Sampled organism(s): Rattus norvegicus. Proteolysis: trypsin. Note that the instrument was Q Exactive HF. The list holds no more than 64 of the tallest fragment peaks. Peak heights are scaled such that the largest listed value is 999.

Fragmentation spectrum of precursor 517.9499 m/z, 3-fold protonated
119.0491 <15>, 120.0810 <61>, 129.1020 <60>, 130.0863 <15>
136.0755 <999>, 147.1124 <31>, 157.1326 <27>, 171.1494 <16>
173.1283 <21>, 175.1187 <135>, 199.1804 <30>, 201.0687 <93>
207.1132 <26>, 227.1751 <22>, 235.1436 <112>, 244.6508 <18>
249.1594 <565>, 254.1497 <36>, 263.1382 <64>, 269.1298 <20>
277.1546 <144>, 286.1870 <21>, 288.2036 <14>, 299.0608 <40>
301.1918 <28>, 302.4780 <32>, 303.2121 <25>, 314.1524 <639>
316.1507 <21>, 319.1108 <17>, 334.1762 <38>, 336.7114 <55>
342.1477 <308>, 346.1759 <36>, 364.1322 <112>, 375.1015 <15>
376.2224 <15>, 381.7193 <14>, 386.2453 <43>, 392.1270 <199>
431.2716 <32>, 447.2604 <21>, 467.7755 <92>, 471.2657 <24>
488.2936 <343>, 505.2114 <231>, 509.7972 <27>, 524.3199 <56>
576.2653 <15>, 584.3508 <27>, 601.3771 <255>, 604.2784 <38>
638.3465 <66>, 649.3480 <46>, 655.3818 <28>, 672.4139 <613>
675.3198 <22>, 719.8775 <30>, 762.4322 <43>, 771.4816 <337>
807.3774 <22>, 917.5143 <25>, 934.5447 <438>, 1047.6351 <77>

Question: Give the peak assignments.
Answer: y1 +R 175.1187, y2 +K 303.2121, y3 +Q 431.2716, y4 +G 488.2936, y4++ 244.6508, y5 +I 601.3771, y5++ 301.1918, y6 +A 672.4139, y6++ 336.7114, y7 +V 771.4816, y7++ 386.2453, y8 +Y 934.5447, y8++ 467.7755, y9 +I 1047.6351, y9++ 524.3199, y10++ +C[+125.0477] 638.3465, y11++ +Y 719.8775, b2 +LY 277.1546, b3 +C[+125.0477] 505.2114, y2-NH3 286.1870, y4-NH3 471.2657, y5-NH3 584.3508, y6-NH3 655.3818, y8-NH3 917.5143, a2 249.1594, int(YV-CO) 235.1436, int(YV) 263.1382, int(C[+125.0477]I-CO) 314.1524, int(YVA) 334.1762, int(C[+125.0477]I) 342.1477, int(YC[+125.0477]-CO) 364.1322, int(IYV) 376.2224, int(YC[+125.0477]) 392.1270, int(IYVA) 447.2604, int(C[+125.0477]IYV) 604.2784, Y immonium 136.0755

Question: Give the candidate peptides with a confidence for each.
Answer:
#1 LYC[+125.0477]IYVAIGQKR 99%

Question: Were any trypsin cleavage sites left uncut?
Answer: 1; cleavage was missed after K11.

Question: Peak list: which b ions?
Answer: b2 and b3.